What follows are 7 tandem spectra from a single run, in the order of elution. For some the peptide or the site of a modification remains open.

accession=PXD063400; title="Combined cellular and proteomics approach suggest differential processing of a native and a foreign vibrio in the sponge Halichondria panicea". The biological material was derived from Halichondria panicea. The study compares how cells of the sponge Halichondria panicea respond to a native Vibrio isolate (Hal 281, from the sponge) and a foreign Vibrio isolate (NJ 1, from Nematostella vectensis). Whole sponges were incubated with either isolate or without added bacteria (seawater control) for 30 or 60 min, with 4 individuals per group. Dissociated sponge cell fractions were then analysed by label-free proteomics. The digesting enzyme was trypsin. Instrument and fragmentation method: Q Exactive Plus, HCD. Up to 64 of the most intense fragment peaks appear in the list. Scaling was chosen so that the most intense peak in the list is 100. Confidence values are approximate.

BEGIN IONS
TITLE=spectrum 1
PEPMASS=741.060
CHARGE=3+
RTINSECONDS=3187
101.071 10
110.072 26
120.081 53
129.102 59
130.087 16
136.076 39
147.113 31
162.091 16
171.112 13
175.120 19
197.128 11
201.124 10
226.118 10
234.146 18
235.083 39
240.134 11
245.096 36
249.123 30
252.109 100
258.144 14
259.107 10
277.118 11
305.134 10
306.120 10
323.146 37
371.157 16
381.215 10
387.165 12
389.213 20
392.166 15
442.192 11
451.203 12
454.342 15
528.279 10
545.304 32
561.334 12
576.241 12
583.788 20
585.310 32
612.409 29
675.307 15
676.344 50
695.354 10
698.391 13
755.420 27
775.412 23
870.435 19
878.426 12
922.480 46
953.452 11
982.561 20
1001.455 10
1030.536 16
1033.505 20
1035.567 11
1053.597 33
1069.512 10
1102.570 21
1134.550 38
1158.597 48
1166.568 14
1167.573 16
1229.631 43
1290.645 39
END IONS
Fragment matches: y1 +K = 147.113; y3 +NQ = 389.213; y5 +GV = 545.304; y6 +M = 676.344; y7 +V = 775.412; y8 +F = 922.480; y9 +M[+15.9949] = 1069.512; y10 +P = 1166.568; y10++ = 583.788; b4 = 454.342; b6 +SA = 612.409; b10 = 982.561; b11 +A = 1053.597; y1-H2O = 129.102; y1-NH3 = 130.087; y2-NH3 = 258.144; y5-NH3 = 528.279; y10-CH4SO = 1102.570; PSAD internal = 371.157; PM[+15.9949]F internal = 392.166; PSADA internal = 442.192; imm. Q = 101.071; imm. F = 120.081; y10 13C = 1167.573
First choice: KVIISAPSADAPM[+15.9949]FVMGVNQK at M+2, probability 0.99
Bond coverage: 11 of 20 | Order not fixed by the main ion series: K1-I4, S5-A6, P7-D10, G17-V18, N19-Q20

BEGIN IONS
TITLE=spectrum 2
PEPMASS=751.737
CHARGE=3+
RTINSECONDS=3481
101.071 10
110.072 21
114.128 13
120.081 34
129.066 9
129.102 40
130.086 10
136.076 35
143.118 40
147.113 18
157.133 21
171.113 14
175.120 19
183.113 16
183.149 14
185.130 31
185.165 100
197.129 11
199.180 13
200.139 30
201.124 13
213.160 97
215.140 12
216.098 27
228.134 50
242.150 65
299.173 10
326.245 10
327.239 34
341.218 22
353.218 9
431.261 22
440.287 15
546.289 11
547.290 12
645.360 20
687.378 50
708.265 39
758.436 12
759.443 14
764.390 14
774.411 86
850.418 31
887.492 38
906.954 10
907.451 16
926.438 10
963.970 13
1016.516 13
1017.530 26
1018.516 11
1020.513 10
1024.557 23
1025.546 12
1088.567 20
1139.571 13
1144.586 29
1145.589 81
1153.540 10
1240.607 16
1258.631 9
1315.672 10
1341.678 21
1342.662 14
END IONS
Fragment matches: y1 +R = 175.120; y7 = 687.378; y8 +S = 774.411; y9 +I = 887.492; y10 +H = 1024.557; y11 +D = 1139.571; y12 +T = 1240.607; y13 +T = 1341.678; y15++ +SV = 764.390; y17++ +GD = 850.418; y18++ +L = 906.954; y19++ +N = 963.970; y20++ +L = 1020.513; b2 +VL = 213.160; b3 +L = 326.245; b4 +N = 440.287; a2 = 185.165; AGS internal = 216.098; LLN internal = 341.218; imm. H = 110.072; y18++ 13C = 907.451
First choice: VLLNLGDSVTTDHISPAGSISR at M+1, probability 0.99
Bond coverage: 13 of 21 | Order not fixed by the main ion series: V1-L2, G6-D7, S8-V9, P16-S21

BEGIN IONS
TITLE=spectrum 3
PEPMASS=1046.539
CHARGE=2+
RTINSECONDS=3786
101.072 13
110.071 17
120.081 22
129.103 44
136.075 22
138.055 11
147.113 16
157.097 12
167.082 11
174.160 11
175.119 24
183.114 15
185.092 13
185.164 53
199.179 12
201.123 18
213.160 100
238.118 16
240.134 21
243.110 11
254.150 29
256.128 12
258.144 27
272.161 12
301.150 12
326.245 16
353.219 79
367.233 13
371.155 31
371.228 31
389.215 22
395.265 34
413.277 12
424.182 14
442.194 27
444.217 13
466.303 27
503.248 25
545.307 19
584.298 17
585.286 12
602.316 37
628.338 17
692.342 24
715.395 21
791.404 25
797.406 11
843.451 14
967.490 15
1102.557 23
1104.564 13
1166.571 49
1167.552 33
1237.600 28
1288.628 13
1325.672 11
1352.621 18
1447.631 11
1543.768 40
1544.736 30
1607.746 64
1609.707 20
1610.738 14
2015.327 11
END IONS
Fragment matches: y1 +K = 147.113; y3 +NQ = 389.215; y5 +GV = 545.307; y6 +M[+15.9949] = 692.342; y7 +V = 791.404; y10 +PMF = 1166.571; y11 +A = 1237.600; y12 +D = 1352.621; y15 +PSA = 1607.746; b2 +VI = 213.160; b3 +I = 326.245; b4 +S = 413.277; y1-H2O = 129.103; y2-NH3 = 258.144; y6-CH4SO = 628.338; y12-CH4SO = 1288.628; y15-CH4SO = 1543.768; b4-H2O = 395.265; b5-H2O = 466.303; a2 = 185.164; SAP-H2O internal = 238.118; ISA-H2O internal = 254.150; SAP internal = 256.128; ISA internal = 272.161; PSAD internal = 371.155; PSADA internal = 442.194; imm. Q = 101.072; imm. F = 120.081
First choice: VIISAPSADAPMFVM[+15.9949]GVNQK at M+1, probability 0.99
Bond coverage: 12 of 19 | Order not fixed by the main ion series: V1-I2, P6-A8, P11-F13, G16-V17, N18-Q19

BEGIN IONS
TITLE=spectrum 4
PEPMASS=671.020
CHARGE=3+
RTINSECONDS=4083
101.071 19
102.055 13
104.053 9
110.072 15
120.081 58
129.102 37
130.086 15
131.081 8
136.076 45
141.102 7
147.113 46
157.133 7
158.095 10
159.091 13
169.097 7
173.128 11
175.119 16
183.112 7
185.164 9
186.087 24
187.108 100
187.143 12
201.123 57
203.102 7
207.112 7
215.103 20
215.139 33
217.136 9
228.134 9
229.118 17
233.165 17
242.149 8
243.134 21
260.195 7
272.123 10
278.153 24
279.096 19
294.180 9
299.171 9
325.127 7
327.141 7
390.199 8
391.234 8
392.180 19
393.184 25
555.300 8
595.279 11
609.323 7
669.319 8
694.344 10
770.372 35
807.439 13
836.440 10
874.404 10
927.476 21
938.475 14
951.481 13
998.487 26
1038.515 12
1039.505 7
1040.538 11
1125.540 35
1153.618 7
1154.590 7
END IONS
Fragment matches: nothing assigned
First choice: no reliable match

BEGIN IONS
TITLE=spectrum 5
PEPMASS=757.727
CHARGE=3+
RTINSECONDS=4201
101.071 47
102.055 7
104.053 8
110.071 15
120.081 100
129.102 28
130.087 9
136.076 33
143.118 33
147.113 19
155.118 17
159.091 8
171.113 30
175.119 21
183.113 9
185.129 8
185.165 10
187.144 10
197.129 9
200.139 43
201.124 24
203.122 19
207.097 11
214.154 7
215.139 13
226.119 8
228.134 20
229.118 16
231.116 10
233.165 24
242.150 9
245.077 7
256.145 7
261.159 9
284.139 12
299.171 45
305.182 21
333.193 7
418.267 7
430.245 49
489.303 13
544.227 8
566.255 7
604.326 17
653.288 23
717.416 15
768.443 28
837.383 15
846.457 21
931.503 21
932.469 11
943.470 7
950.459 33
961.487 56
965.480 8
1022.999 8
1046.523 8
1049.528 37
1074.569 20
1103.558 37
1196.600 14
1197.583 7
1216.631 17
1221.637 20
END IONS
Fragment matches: y1 +K = 147.113; y3 +GT = 305.182; y4 +I = 418.267; y5 +A = 489.303; y6 +D = 604.326; y7 +I = 717.416; y8 +E = 846.457; y9 +D = 961.487; y10 +I = 1074.569; y11 +F = 1221.637; b2 +VA = 171.113; b5 +EEH = 566.255; b6 +S = 653.288; b9 +PSI = 950.459; b10 +V = 1049.528; b11 +F = 1196.600; y1-H2O = 129.102; y1-NH3 = 130.087; y4-NH3++ = 201.124; y9-H2O = 943.470; a2 = 143.118; AI internal = 185.129; ID internal = 229.118; FI-CO internal = 233.165; AIG internal = 242.150; DE internal = 245.077; FI internal = 261.159; imm. E = 102.055; imm. H = 110.071; imm. F = 120.081
First choice: VAEEHSPSIVFIDEIDAIGTK at M+1, probability 0.99
Bond coverage: 14 of 20 | Order not fixed by the main ion series: V1-A2, E3-H5, P7-I9, G19-T20

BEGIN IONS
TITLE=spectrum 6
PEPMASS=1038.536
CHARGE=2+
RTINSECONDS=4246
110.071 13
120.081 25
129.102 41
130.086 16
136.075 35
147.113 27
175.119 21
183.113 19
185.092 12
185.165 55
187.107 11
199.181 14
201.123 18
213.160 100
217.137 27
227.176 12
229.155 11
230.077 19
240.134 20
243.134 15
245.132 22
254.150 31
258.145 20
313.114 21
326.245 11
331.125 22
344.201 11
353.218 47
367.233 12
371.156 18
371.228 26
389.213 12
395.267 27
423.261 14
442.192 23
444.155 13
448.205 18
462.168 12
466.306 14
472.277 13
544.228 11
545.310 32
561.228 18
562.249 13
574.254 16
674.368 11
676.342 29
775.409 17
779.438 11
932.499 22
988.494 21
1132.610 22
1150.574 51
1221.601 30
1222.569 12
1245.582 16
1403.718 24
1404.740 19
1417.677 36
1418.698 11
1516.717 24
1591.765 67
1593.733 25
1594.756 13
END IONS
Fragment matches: y1 +K = 147.113; y3 +NQ = 389.213; y5 +GV = 545.310; y6 +M = 676.342; y7 +V = 775.409; y10 +PMF = 1150.574; y11 +A = 1221.601; y15 = 1591.765; y19++ = 988.494; b2 +VI = 213.160; b3 +I = 326.245; y1-H2O = 129.102; y1-NH3 = 130.086; y2-NH3 = 258.145; b4-H2O = 395.267; b5-H2O = 466.306; a2 = 185.165; PSAD internal = 371.156; PSADA internal = 442.192; imm. F = 120.081
First choice: VIISAPSADAPMFVMGVNQK at M+1, probability 0.99
Bond coverage: 11 of 19 | Order not fixed by the main ion series: S4-A5, P6-D9, P11-F13, G16-V17, N18-Q19

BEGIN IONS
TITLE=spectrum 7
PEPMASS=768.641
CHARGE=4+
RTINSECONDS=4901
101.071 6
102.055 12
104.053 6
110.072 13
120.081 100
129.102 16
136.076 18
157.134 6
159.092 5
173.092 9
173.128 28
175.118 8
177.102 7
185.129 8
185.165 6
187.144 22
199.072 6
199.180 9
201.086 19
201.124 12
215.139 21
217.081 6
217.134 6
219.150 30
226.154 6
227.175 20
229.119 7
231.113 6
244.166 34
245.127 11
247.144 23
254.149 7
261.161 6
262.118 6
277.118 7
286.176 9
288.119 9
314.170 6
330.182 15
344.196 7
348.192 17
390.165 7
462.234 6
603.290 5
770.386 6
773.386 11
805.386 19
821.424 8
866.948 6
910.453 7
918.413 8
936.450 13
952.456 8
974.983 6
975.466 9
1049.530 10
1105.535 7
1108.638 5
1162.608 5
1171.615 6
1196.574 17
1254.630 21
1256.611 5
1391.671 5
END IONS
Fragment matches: y2 +PK = 244.166; y11 = 1254.630; y12 +H = 1391.671; y15++ +LVE = 866.948; y16++ +S = 910.453; y17++ +E = 974.983; y20++ +GGF = 1105.535; b2 +VF = 247.144; b3 +T = 348.192; y1-H2O = 129.102; y2-H2O = 226.154; b3-H2O = 330.182; a2 = 219.150; LA-CO internal = 157.134; AE-CO internal = 173.092; SL-CO internal = 173.128; LA internal = 185.129; TL-CO internal = 187.144; ES-H2O internal = 199.072; AE internal = 201.086; SL internal = 201.124; TL internal = 215.139; ES internal = 217.081; VE internal = 229.119; GGF internal = 262.118; FE internal = 277.118; TLA internal = 286.176; AES internal = 288.119; LAE internal = 314.170; imm. E = 102.055; imm. M = 104.053; imm. H = 110.072; imm. F = 120.081; imm. W = 159.092
First choice: VFTLAESLGGFESLVEHPWSMTHASIPK at M+1, probability 0.90
Bond coverage: 9 of 27 | Order not fixed by the main ion series: V1-F2, L4-L8, G9-F11, L14-E16, P18-I26, P27-K28